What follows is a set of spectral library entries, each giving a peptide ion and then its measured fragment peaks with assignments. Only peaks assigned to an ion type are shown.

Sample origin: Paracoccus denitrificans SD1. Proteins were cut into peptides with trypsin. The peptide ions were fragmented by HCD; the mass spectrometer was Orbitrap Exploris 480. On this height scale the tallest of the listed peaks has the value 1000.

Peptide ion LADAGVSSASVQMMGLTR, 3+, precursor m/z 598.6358
```
157.134 / 289 "a2",
175.119 / 210 "y1",
185.129 / 353 "b2",
228.135 / 136 "AGV internal",
244.093 / 992 "DAG internal",
259.140 / 74 "y2-NH3",
276.167 / 93 "y2",
300.155 / 177 "b3",
315.129 / 203 "ADAG internal",
315.167 / 119 "SVQ internal",
343.162 / 89 "DAGV internal",
409.705 / 210 "y7-H2O 2+",
428.211 / 107 "b5",
446.272 / 769 "y4",
499.291 / 99 "a6",
527.286 / 195 "b6",
577.312 / 788 "y5",
708.353 / 1000 "y6",
836.411 / 949 "y7",
841.403 / 245 "b10-H2O",
859.416 / 97 "b10",
935.475 / 156 "y8",
1022.507 / 282 "y9",
1267.614 / 84 "y12"
```
Certainty: 99%

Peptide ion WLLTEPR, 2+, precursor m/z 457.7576
```
70.066 / 73 "imm(P)",
86.097 / 193 "imm(L/I)",
159.092 / 439 "imm(W)",
175.119 / 55 "y1",
255.148 / 386 "y2-NH3",
272.174 / 1000 "y2",
300.170 / 176 "b2",
401.216 / 28 "y3",
449.244 / 44 "prec-NH3 2+",
502.262 / 269 "y4",
597.337 / 31 "y5-H2O",
615.346 / 733 "y5",
728.429 / 309 "y6"
```
Certainty: 99%